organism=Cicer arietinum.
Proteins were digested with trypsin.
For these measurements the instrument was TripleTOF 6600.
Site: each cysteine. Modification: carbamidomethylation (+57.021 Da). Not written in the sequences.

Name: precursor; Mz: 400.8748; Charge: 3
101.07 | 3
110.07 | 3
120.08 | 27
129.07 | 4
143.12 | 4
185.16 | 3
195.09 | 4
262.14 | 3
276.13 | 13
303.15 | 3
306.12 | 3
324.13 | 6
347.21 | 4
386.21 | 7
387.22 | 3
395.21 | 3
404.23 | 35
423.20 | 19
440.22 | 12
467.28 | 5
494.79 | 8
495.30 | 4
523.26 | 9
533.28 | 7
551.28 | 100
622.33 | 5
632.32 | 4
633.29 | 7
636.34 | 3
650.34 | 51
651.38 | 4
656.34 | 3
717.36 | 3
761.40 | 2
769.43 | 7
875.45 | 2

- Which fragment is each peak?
  347.21 is y3 +TAR, 404.23 is y4 +G, 195.09 is b2 +HG, 324.13 is b3 +E, 423.20 is b4 +V, 276.13 is b5^2 +Q, 650.34 is b6 +V, 386.21 is y4-H2O, 533.28 is y5-H2O, 761.40 is y7-NH3, 306.12 is b3-H2O, 632.32 is b6-H2O, 633.29 is b6-NH3, 622.33 is a6, 110.07 is H immonium, 120.08 is F immonium

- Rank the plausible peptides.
  HGEVQVFGTAR - secure